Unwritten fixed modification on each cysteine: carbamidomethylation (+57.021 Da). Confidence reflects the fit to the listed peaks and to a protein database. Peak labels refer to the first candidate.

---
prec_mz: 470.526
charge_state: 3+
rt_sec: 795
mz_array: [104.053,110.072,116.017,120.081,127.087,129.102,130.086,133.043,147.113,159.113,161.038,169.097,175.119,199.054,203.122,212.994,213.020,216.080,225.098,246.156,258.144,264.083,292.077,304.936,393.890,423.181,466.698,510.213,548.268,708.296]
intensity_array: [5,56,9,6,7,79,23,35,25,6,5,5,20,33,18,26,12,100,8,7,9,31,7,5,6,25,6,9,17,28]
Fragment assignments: 147.113 is y1, 548.268 is y5, 708.296 is y6, 423.181 is y7++, 466.698 is y8++, 510.213 is y9++, 292.077 is b2, 129.102 is y1-H2O, 130.086 is y1-NH3, 258.144 is y2-H2O, 133.043 is a1, 264.083 is a2, 225.098 is int(SH), 104.053 is imm M, 110.072 is imm H
Top candidate: CMVSSHCGTNEK
P(correct): 0.99
Explained intensity: 58%; Backbone bonds with an ion: 7 of 11; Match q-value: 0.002; Protein: Uncharacterized protein (DPMN_108061, A0A9D4K816); Location: 34-45; Organism: Dreissena polymorpha; Stretches of unproven order: C1-M2, G8-E11

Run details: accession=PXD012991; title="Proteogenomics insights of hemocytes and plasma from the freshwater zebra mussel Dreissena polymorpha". The sample was sourced from Dreissena polymorpha. The protein sample was treated with trypsin for digestion. Tandem mass spectra were obtained on Q Exactive.